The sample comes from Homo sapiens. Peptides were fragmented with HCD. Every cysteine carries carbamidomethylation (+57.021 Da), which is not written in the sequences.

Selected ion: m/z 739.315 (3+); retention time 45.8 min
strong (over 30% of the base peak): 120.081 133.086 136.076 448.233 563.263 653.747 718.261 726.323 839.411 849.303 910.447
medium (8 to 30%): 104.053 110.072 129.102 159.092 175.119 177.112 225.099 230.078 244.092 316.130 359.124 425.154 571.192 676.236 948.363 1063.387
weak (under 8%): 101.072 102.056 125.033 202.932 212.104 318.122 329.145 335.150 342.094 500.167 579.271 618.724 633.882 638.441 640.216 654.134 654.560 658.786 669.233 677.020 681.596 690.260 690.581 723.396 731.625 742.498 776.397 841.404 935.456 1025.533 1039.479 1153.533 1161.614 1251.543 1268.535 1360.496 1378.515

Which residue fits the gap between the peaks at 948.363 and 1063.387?
For a gap of 115.024, the match is aspartate (D), with residue mass 115.027.

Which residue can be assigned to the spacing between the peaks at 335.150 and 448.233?
Peak-to-peak difference 113.083; matches leucine or isoleucine (L/I), residue mass 113.084.

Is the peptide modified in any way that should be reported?
No, none.

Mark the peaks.
y1 +R 175.12, y2 +C 335.15, y3 +I 448.23, y4 +D 563.26, y5 +Y 726.32, y6 +I 839.41, y7 +A 910.45, y8 +E 1039.48, y9 +N 1153.53, b2 +HS 225.10, b5 +DCA 571.19, b6 +F 718.26, b7 +M 849.30, b7++ 425.15, b8 +V 948.36, b9 +D 1063.39, b11++ +NE 653.75, y2-NH3 318.12, y10-NH3 1251.54, b12-NH3 1360.50, DN internal 230.08, NE internal 244.09, VDN internal 329.15, imm. E 102.06, imm. M 104.05, imm. H 110.07, imm. F 120.08, imm. Y 136.08

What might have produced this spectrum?
1. HSDCAFMVDNEAIYDICR: 0.99